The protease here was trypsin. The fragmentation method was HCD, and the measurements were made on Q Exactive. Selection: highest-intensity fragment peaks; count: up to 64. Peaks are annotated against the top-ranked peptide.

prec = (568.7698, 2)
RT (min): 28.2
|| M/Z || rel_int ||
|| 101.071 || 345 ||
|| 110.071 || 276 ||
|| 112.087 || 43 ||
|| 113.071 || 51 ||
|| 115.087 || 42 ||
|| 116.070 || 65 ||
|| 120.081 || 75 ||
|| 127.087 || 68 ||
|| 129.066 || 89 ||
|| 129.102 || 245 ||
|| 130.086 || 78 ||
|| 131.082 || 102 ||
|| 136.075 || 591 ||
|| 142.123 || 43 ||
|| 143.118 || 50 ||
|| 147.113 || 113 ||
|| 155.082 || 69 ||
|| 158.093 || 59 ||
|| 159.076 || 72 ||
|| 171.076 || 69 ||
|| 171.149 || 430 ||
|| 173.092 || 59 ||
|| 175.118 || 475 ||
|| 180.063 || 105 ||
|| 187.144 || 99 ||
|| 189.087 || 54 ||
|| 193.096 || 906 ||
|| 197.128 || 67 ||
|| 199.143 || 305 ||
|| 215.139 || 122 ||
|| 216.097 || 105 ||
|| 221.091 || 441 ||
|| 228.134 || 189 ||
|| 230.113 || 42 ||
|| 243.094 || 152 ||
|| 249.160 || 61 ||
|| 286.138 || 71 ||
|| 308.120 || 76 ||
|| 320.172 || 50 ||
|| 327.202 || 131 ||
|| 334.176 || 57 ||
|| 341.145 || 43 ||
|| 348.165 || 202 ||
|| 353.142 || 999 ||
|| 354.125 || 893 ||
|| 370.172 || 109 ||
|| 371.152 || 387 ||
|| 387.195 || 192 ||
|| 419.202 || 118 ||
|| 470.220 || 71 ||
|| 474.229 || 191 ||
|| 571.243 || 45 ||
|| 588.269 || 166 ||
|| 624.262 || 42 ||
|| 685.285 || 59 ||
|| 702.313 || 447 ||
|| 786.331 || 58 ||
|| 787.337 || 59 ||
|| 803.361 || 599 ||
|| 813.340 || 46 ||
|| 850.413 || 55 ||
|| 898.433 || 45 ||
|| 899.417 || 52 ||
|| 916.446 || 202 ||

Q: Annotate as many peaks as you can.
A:
175.118  y1 +R
387.195  y3 +PD
474.229  y4 +S
588.269  y5 +N
702.313  y6 +N
803.361  y7 +T
916.446  y8 +L
221.091  b2 +GY
334.176  b3 +L
158.093  y1-NH3
370.172  y3-NH3
571.243  y5-NH3
685.285  y6-NH3
786.331  y7-NH3
898.433  y8-H2O
899.417  y8-NH3
193.096  a2
187.144  int LT-CO
197.128  int LT-H2O
215.139  int LT
216.097  int TN
112.087  immonium R-NH3
136.075  immonium Y
787.337  y7-NH3 iso1

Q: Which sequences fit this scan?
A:
* GYLTNNSPDR 99%

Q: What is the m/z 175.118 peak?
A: The peak at m/z 175.118 is y1: the last residue (R), charge 1+.